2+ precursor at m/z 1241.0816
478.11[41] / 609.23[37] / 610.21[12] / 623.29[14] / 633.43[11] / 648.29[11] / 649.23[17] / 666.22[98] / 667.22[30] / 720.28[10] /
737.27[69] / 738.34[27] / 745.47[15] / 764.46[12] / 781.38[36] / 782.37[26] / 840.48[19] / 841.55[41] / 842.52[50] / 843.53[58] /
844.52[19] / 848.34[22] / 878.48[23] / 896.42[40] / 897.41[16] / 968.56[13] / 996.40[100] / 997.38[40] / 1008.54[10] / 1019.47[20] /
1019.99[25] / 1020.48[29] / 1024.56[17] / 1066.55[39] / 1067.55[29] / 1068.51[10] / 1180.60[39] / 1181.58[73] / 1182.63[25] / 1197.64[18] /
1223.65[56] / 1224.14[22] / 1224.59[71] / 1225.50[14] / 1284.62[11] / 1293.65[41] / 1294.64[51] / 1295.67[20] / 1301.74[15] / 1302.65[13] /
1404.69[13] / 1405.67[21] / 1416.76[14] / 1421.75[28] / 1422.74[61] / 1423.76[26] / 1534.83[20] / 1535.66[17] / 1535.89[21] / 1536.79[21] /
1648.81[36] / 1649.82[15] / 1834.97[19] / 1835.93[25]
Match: GETTASTGELLQLNGLDSAGMMER - probable
Elemental formula: C100H169N29O40S2
Theoretical neutral mass: 2480.1523 Da
Error: -1.5 ppm
Explained intensity: 22%
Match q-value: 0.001
Observed mass: 2480.149 Da
Order not shown by the fragments: G1-T7, G8-L10, G15-L16, S18-A19, G20-R24
Fragment matches: 623.29 [y5], 781.38 [y7], 896.42 [y8], 1066.55 [y10], 1180.60 [y11], 1293.65 [y12], 1421.75 [y13], 1534.83 [y14], 648.29 [b7], 1301.74 [b13], 764.46 [y7-NH3], 878.48 [y8-H2O], 1404.69 [y13-NH3], 1284.62 [b13-NH3], 897.41 [y8 M+1], 1067.55 [y10 M+1], 1302.65 [b13 M+1], 1535.66 [y14 M+1]

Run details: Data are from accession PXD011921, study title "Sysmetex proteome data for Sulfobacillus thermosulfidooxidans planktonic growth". Conditions of this sample: organism: Sulfobacillus thermosulfidooxidans; strain: DSM 9293; genome: GCF_900176145.1; material: planktonic cells. Proteins were digested with trypsin. Measurements were performed with LTQ Orbitrap Elite as the instrument. MS2 resolution: low (0.5 m/z tolerance).